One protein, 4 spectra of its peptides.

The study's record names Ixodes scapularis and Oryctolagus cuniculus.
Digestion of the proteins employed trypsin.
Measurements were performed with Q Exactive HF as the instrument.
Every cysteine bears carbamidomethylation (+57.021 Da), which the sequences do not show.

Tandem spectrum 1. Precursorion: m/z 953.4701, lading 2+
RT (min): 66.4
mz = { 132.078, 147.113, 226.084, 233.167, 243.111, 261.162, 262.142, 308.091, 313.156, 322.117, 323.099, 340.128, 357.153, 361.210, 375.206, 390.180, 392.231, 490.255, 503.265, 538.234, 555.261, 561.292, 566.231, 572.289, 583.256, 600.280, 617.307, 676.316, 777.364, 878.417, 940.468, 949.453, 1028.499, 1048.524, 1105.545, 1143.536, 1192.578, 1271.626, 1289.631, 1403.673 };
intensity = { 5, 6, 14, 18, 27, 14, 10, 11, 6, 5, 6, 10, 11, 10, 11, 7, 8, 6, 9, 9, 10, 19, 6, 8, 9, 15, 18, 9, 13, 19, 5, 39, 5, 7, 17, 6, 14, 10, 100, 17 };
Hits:
1. LFNQNPSGVATTDAEVDK (very high, 99%)
Marked peaks: y1 (147.113), a2 (233.167), NQ internal (243.111), b2 (261.162), y2 (262.142), NQN internal (357.153), y3 (361.210), b3 (375.206), FNQ internal (390.180), y4 (490.255), b4 (503.265), y5 (561.292), b5-NH3 (600.280), b5 (617.307), y6 (676.316), y7 (777.364), y8 (878.417), y9 (949.453), y10 (1048.524), y11 (1105.545), y12 (1192.578), y13-H2O (1271.626), y13 (1289.631), y14 (1403.673)

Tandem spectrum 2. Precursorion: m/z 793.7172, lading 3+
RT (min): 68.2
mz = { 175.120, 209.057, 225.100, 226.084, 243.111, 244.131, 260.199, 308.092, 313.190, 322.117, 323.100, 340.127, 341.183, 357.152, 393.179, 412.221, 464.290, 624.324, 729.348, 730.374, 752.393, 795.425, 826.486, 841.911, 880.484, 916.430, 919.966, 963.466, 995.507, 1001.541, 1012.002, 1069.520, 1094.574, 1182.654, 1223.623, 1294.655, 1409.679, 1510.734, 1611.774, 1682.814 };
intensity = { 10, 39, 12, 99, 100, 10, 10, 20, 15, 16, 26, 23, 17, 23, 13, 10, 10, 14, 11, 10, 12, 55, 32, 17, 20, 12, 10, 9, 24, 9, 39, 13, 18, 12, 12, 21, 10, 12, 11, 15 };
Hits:
1. NQNPSGVATTDAEVDKQCGFLK (very high, 99%)
Marked peaks: b2-H2O (225.100), b2-NH3 (226.084), b2 (243.111), DK internal (244.131), y2 (260.199), b3-NH3 (340.127), PSGV internal (341.183), b3 (357.152), PSGVA internal (412.221), y4 (464.290), y5 (624.324), y15 2+ (841.911), y7 (880.484), y17 2+ (919.966), y18 2+ (963.466), y8 (995.507), y19 2+ (1012.002), y9 (1094.574), y10 (1223.623), y11 (1294.655), y12 (1409.679), y13 (1510.734), y14 (1611.774), y15 (1682.814)

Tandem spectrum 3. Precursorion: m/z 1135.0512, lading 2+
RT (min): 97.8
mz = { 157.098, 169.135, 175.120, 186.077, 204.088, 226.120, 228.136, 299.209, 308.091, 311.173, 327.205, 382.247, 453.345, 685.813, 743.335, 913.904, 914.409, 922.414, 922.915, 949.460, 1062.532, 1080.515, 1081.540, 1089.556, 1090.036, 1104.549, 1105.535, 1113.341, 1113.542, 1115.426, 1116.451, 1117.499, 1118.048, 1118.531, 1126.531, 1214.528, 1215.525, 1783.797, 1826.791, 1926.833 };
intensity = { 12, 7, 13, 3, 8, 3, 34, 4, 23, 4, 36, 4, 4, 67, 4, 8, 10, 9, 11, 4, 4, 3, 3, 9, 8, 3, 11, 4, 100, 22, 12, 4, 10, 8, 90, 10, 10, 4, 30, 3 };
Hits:
1. (+43.01)-IAVVPFNDRVPAACCMYSR (high, 90%)
Marked peaks: b1 (157.098), y1 (175.120), b2 (228.136), a3 (299.209), b3 (327.205), y11 2+ (685.813), y12 2+ (743.335), y15-NH3 2+ (913.904), y15-NH3 2+ isotope (914.409), y15 2+ (922.414), y15 2+ isotope (922.915), precursor-NH3 2+ (1126.531), y10 (1214.528), y10 isotope (1215.525), y15-NH3 (1826.791)

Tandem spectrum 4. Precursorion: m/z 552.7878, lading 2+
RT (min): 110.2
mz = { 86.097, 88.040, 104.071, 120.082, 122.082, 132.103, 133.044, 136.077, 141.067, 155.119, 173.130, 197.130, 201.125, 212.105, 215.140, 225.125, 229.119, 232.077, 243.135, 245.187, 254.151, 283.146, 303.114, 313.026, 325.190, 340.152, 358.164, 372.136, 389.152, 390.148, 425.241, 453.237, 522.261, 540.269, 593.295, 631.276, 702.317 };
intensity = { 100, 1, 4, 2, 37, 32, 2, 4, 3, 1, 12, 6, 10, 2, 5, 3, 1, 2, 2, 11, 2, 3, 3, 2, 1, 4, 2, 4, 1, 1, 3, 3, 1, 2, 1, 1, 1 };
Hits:
1. ELDLCAASLL (very high, 99%)
Marked peaks: imm(L/I) (86.097), imm(D) (88.040), y1 (132.103), imm(C(cam)) (133.044), SL-CO internal (173.130), SL internal (201.125), a2 (215.140), b2-H2O (225.125), LD internal (229.119), CA internal (232.077), b2 (243.135), y2 (245.187), CAA internal (303.114), b3-H2O (340.152), b3 (358.164), DLC internal (389.152), CAAS internal (390.148), b4-H2O (453.237), b5 (631.276), b6 (702.317)

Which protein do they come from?
Putative salivary protein (8037993, Q4PN05, Ixodes scapularis).

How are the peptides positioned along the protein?
ELDLCAASLL (27-36), LFNQNPSGVATTDAEVDK (37-54), NQNPSGVATTDAEVDKQCGFLK (39-60), IAVVPFNDRVPAACCMYSR (135-153).

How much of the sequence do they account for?
A total of 53 of 229 residues (23%).